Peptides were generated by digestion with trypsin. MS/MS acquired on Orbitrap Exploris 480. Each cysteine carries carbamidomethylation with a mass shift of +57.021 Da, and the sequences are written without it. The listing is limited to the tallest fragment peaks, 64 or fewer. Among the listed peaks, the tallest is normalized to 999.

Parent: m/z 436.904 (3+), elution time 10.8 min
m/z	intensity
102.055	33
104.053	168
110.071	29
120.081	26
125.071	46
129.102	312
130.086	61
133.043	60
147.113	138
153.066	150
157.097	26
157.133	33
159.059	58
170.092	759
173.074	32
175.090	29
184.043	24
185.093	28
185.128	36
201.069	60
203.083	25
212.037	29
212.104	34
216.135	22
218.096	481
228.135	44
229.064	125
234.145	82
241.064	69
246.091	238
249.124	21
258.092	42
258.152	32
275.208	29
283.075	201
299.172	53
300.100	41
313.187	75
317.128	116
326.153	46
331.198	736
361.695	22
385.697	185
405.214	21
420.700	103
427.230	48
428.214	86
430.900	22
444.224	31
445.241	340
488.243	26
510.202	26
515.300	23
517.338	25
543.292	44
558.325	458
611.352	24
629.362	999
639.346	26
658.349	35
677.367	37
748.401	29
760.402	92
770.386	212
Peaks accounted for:
102.055: a1
120.081: imm F
129.102: y1-H2O
130.086: y1-NH3
133.043: imm C(cam)
147.113: y1
249.124: a2
275.208: y2
405.214: b3
430.900: p-H2O^3
444.224: b4-H2O
517.338: y4
543.292: b5-H2O
677.367: y5
748.401: y6
Possible sequences:
1. EFKGVACEIKK (confidence 0.90)
Mods: only the fixed ones
Elemental formula: C58H97N15O17S
Matched intensity: 12%